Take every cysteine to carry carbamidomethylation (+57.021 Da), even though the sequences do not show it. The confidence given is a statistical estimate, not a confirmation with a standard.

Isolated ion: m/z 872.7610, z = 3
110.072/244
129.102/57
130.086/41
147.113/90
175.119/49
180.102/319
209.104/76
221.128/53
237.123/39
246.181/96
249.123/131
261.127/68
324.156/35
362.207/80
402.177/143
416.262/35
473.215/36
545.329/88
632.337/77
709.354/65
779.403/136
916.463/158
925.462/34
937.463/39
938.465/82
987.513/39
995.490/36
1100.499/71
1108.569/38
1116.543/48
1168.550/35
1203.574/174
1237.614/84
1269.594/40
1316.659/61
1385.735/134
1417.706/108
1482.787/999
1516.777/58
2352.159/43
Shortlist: {"TYHANVEN[+0.9840]GLVTLSEAHFSELQR": 0.75, "TYHAN[+0.9840]VENGLVTLSEAHFSELQR": 0.15}
These differ only in where the modification sits.
Observed mass: 2615.261 Da
Fragment assignments (best match): {"110.072": "imm. H", "175.119": "y1+", "237.123": "a2+", "402.177": "b3+", "416.262": "y3+", "473.215": "b4+", "632.337": "y5+", "709.354": "y12++", "779.403": "y6+", "916.463": "y7+", "1100.499": "b10+", "1116.543": "y9+", "1203.574": "y10+", "1316.659": "y11+", "1417.706": "y12+", "1516.777": "y13+", "2352.159": "y21+"}

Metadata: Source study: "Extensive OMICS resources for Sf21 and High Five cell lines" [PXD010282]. Organisms in this study: Spodoptera frugiperda and Trichoplusia ni. The sample: strain: Sf21; material: cells; extract: tryptic peptides, high pH reversed-phase prefractionated; method: MaxQuant Andromeda peak list, HCD FTMS. Digestion enzyme: trypsin. The software merged each recognised isotope cluster into one peak at charge 1.